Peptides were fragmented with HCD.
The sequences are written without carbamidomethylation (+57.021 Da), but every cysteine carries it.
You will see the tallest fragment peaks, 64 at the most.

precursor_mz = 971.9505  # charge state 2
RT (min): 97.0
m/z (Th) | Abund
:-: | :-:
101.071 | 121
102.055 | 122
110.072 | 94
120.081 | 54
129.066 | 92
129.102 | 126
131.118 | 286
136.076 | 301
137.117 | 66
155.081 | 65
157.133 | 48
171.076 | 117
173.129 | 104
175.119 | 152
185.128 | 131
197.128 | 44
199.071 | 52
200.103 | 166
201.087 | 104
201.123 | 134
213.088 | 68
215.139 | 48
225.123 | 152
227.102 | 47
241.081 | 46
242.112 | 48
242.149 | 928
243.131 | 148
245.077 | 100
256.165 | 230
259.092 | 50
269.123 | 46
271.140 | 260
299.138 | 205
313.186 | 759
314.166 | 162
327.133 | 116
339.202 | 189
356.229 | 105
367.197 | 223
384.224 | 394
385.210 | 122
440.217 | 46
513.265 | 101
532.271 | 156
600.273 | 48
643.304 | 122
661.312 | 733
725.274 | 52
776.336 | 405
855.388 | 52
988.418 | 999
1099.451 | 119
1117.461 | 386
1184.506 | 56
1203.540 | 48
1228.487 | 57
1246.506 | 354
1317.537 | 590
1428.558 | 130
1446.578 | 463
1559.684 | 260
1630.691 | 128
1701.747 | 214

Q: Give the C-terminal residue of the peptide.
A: It is aspartate (D).

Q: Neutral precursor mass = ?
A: M = (m/z − 1.00728) × 2 = 1941.886 Da.

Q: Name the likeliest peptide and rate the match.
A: {"LQAALEAEEPDDERELD": "99%"}

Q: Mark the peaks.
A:
101.071: immonium Q
102.055: immonium E
157.133: AL-28 internal
185.128: AL internal
200.103: QA internal
201.087: EA internal
213.088: PD internal
215.139: LE-28 internal
225.123: b2-17
227.102: EP internal
241.081: EE-18 internal
242.149: b2
243.131: LE internal
245.077: DE internal
256.165: AAL internal
259.092: EE internal
271.140: QAA internal
313.186: b3
356.229: a4
367.197: b4-17
384.224: b4
385.210: AALE internal
532.271: y4
643.304: y5-18
661.312: y5
776.336: y6
988.418: y8
1099.451: y9-18
1117.461: y9
1228.487: y10-18
1246.506: y10
1317.537: y11
1428.558: y12-18
1446.578: y12
1559.684: y13
1630.691: y14
1701.747: y15

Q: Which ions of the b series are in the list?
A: b2, b3 and b4.

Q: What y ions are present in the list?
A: y4, y5, y6, y8, y9, y10, y11, y12, y13, y14 and y15.

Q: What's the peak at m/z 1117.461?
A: At m/z 1117.461 the ion is y9, which denotes the last 9 residues (EPDDERELD), charge 1+.